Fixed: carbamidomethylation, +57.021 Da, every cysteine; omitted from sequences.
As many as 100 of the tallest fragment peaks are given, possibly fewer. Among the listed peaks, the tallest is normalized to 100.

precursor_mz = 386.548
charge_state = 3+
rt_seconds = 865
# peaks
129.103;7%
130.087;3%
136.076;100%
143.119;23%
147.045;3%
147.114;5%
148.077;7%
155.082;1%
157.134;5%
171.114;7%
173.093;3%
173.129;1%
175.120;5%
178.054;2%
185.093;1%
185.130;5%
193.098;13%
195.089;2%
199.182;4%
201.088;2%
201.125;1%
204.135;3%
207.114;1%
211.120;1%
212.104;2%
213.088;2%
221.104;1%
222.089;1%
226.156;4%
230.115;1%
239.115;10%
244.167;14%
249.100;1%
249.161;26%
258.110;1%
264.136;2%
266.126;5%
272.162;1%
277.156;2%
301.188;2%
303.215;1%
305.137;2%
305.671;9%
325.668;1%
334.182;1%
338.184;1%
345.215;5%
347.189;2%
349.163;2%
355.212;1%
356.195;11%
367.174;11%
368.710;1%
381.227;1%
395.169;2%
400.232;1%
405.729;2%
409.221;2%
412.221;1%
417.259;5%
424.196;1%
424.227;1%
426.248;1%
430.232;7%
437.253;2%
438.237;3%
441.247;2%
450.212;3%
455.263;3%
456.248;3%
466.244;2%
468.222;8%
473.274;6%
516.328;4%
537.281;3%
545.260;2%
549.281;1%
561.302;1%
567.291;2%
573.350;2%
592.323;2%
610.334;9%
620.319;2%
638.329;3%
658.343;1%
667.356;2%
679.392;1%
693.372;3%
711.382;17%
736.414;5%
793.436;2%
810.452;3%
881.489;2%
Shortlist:
1) YIAVTHQTPK, very high, 99%
Mods: none
Elemental formula: C53H84N14O15
Theoretical neutral mass: 1156.6241 Da
Explained intensity: 73%
Bonds covered: 8 of 9
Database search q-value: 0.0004
Measured neutral mass: 1156.622 Da
Order taken from the database: Y1-I2
Annotated peaks: 147.114 y1, 244.167 y2, 345.215 y3, 473.274 y4, 610.334 y5, 305.671 y5²⁺, 711.382 y6, 356.195 y6²⁺, 810.452 y7, 405.729 y7²⁺, 881.489 y8, 441.247 y8²⁺, 277.156 b2, 129.103 y1-H2O, 130.087 y1-NH3, 226.156 y2-H2O, 455.263 y4-H2O, 456.248 y4-NH3, 592.323 y5-H2O, 693.372 y6-H2O, 347.189 y6-H2O²⁺, 667.356 b6-H2O, 334.182 b6-H2O²⁺, 249.161 a2, 143.119 internal AV-CO, 157.134 internal IA-CO, 171.114 internal AV, 173.129 internal VT-CO, 185.130 internal IA, 201.125 internal VT, 211.120 internal TH-CO, 212.104 internal QT-H2O, 221.104 internal TH-H2O, 230.115 internal QT, 239.115 internal TH, 266.126 internal HQ, 272.162 internal AVT, 338.184 internal VTH, 349.163 internal THQ-H2O, 367.174 internal THQ, 409.221 internal AVTH, 466.244 internal VTHQ, 468.222 internal THQT, 136.076 immonium Y

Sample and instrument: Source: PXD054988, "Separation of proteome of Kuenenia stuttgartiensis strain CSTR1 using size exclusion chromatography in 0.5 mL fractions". Species of origin: Candidatus Kuenenia stuttgartensis. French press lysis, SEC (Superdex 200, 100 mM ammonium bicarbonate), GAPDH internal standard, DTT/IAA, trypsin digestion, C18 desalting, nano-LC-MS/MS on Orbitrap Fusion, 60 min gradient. Conditions of this sample: run type: fraction series; strain: CSTR1; material: cell extract; extract: size exclusion fraction F18 (0.5 mL); fraction: F18. Protein digestion was performed with trypsin. How were the spectra acquired? On Orbitrap Fusion, using HCD.